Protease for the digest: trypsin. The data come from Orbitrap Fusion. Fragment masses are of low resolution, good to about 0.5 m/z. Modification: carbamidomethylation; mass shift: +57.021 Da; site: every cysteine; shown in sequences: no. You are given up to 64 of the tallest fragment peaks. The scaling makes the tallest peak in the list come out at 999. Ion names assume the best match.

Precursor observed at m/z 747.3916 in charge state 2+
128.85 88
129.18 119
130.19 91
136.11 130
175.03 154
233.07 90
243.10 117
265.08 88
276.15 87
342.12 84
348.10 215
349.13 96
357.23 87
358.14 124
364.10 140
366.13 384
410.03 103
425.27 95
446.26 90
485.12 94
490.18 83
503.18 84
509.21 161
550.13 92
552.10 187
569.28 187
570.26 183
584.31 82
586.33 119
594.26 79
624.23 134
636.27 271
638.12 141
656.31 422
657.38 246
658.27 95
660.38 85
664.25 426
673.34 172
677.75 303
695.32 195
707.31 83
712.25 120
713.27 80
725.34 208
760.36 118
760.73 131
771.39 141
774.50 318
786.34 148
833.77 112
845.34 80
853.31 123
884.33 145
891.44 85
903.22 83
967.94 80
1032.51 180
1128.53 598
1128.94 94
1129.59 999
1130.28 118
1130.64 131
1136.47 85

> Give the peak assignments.
175.03: y1
276.15: y2
348.10: b3-H2O
358.14: y3-NH3
366.13: b3
569.28: y5
656.31: y6
695.32: a6
771.39: y7
884.33: y8
1128.53: y10

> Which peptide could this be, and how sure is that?
DLHPFIDSPPVTR
Match confidence: 99%

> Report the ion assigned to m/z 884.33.
The peak at m/z 884.33 is the ion y8, which here means the last 8 residues (IDSPPVTR), charge 1+.

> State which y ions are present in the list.
y1, y2, y5, y6, y7, y8 and y10.

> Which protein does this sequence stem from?
Uncharacterized AAA domain-containing protein ycf46 (Tery_1047, Q117A5), residues 92 to 104.